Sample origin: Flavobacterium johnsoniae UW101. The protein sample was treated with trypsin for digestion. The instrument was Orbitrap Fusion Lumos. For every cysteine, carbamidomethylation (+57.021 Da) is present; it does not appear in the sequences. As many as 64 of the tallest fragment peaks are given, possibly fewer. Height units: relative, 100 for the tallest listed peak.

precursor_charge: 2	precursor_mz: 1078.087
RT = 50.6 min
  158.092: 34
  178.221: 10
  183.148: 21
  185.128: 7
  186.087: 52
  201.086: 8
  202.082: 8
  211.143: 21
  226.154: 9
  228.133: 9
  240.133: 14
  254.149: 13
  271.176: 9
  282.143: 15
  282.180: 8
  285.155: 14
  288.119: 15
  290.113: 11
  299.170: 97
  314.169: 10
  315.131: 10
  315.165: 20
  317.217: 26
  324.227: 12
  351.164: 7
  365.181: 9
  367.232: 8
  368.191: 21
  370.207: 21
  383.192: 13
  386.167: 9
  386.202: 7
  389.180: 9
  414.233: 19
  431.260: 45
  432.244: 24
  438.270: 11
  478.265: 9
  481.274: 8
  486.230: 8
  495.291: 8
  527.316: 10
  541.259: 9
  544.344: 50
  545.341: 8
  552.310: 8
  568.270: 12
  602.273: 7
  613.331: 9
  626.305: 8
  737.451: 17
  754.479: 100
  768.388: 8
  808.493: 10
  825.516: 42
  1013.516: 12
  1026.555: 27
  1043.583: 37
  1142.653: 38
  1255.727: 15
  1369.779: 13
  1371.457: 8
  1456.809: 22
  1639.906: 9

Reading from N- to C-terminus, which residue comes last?
It is lysine (K).

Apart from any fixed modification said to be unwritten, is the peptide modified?
The answer is yes: dioxidation on W12.

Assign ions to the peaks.
317.22 -> y3 +GLK, 431.26 -> y4 +N, 544.34 -> y5 +I, 754.48 -> y7 +PI, 825.52 -> y8 +A, 1043.58 -> y9 +W(diox), 1142.65 -> y10 +V, 1255.73 -> y11 +L, 1369.78 -> y12 +N, 1456.81 -> y13 +S, 186.09 -> b2 +NA, 299.17 -> b3 +I, 370.21 -> b4 +A, 1013.52 -> b10, 414.23 -> y4-NH3, 527.32 -> y5-NH3, 737.45 -> y7-NH3, 808.49 -> y8-NH3, 1026.56 -> y9-NH3, 1639.91 -> y15-NH3, 282.14 -> b3-NH3, 568.27 -> b6-H2O, 768.39 -> b8-H2O, 158.09 -> a2, 271.18 -> a3, 183.15 -> int PI-CO, 185.13 -> int AI, 201.09 -> int AE, 202.08 -> int SN, 211.14 -> int PI, 228.13 -> int NL, 282.18 -> int API, 285.16 -> int ING, 288.12 -> int AES, 290.11 -> int W(diox)A, 314.17 -> int IAE, 315.17 -> int LSN, 324.23 -> int PII, 389.18 -> int VW(diox)A, 438.27 -> int PIIN, 486.23 -> int VW(diox)AP, 495.29 -> int PIING

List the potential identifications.
NAIAESLSNLVW(diox)APIINGLK (0.90)

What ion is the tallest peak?
It is y7 at m/z 754.479: the last 7 residues (PIINGLK), charge 1+.

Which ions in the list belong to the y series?
y3, y4, y5, y7, y8, y9, y10, y11, y12 and y13.

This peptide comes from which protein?
Phosphoribosylformylglycinamidine synthase (purL, A5FAQ1), residues 660 to 679.

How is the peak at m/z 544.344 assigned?
The ion observed at m/z 544.344 is y5. It represents the last 5 residues (INGLK), charge 1+.